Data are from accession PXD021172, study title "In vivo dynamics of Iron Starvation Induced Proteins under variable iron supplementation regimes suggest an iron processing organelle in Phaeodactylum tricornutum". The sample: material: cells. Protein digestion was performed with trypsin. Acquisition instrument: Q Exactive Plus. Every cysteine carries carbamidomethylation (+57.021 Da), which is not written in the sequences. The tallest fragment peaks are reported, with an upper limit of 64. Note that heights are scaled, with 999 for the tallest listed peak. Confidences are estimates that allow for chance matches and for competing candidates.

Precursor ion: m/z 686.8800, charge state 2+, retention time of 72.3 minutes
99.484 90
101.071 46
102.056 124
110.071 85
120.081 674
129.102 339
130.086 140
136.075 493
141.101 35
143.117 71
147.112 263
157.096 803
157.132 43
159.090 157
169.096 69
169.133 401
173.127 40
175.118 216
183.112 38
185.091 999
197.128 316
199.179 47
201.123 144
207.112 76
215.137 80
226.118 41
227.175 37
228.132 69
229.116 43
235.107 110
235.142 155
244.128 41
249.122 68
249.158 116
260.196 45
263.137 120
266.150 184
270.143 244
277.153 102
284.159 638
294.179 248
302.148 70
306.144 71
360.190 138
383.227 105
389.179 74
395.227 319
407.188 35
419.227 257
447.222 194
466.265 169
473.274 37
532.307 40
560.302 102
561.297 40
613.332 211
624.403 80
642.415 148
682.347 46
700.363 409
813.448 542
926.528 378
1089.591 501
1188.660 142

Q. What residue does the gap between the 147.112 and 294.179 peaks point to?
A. The gap is 147.067, which matches phenylalanine (F), residue mass 147.068.

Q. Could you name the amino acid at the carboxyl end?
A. Lysine (K)

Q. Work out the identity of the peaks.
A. 147.112: y1 +K; 294.179: y2 +F; 395.227: y3 +T; 466.265: y4 +A; 613.332: y5 +F; 700.363: y6 +S; 813.448: y7 +L; 926.528: y8 +L; 1089.591: y9 +Y; 1188.660: y10 +V; 185.091: b2 +SP; 284.159: b3 +V; 447.222: b4 +Y; 560.302: b5 +L; 129.102: y1-H2O; 130.086: y1-NH3; 277.153: y2-NH3; 682.347: y6-H2O; 266.150: b3-H2O; 157.096: a2; 419.227: a4; 532.307: a5; 169.133: internal PV-CO; 173.127: internal LS-CO; 183.112: internal LS-H2O; 197.128: internal PV; 199.179: internal LL-CO; 201.123: internal LS; 207.112: internal SF-CO; 227.175: internal LL; 235.107: internal SF; 235.142: internal VY-CO; 249.122: internal TF; 263.137: internal VY; 306.144: internal SFA; 360.190: internal PVY; 407.188: internal SFAT; 473.274: internal PVYL; 120.081: immonium F; 136.075: immonium Y

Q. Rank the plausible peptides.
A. SPVYLLSFATFK
Match probability: 0.99

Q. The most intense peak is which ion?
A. m/z: 185.091 | Ion: b2 | Description: the first 2 residues (SP), charge 1+

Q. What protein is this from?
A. 3-ketoacyl-CoA synthase (kas, Q2TNU6), residues 145 to 156.

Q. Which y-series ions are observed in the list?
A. y1, y2, y3, y4, y5, y6, y7, y8, y9 and y10.

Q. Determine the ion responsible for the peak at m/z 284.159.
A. m/z 284.159: b3, the first 3 residues (SPV), charge 1+.